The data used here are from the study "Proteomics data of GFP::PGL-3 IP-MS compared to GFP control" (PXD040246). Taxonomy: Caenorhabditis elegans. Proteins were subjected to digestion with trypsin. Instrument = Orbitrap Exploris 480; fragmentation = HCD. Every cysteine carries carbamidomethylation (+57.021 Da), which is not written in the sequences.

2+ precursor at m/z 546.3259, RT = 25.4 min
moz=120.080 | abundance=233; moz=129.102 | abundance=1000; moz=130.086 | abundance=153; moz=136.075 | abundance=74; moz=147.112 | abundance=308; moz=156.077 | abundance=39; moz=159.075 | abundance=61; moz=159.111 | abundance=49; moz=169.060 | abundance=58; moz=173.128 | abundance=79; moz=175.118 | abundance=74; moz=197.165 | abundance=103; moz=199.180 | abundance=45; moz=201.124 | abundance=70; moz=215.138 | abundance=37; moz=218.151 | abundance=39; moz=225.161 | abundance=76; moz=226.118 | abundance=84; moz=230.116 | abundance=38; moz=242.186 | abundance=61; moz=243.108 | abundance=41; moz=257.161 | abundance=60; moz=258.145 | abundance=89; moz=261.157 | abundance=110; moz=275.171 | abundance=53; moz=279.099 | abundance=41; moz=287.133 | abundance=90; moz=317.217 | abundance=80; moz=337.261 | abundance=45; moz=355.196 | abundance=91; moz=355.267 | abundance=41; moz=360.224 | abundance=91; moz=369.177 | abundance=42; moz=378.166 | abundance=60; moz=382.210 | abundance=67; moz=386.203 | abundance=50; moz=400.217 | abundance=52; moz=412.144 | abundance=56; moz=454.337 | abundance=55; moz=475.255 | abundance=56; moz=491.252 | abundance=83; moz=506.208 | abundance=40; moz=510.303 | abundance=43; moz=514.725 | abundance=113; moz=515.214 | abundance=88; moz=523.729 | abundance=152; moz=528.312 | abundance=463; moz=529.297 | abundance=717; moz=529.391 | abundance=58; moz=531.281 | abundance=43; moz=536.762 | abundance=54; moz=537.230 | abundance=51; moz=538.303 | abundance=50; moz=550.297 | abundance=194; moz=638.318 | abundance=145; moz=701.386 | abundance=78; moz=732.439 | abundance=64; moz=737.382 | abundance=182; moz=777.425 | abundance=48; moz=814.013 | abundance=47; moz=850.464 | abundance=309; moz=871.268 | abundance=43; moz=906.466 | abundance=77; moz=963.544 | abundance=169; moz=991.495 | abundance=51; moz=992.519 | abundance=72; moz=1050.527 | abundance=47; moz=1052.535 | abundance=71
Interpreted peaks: y1-18 129.102, y1-17 130.086, imm Y 136.075, y1 147.112, b2-17 225.161, b2 242.186, y2 261.157, b3-18 337.261, b3 355.267, y3 360.224, internal VYD 378.166, b4 454.337, y4 475.255, internal IVYD 491.252, y5 638.318, b6 732.439, y6 737.382, y7 850.464, y8 963.544
Peptide call: KLIVYDVNK (0.99)
Modifications: none
Formula: C51H86N12O14
Calculated mass: 1090.6386 Da
Precursor mass error: -1.3 ppm
Source protein: Probable 3-hydroxyisobutyrate dehydrogenase, mitochondrial (B0250.5, Q9XTI0)
Protein positions: 26-34
Precursor neutral mass: 1090.637 Da
Residues the ladder does not order: none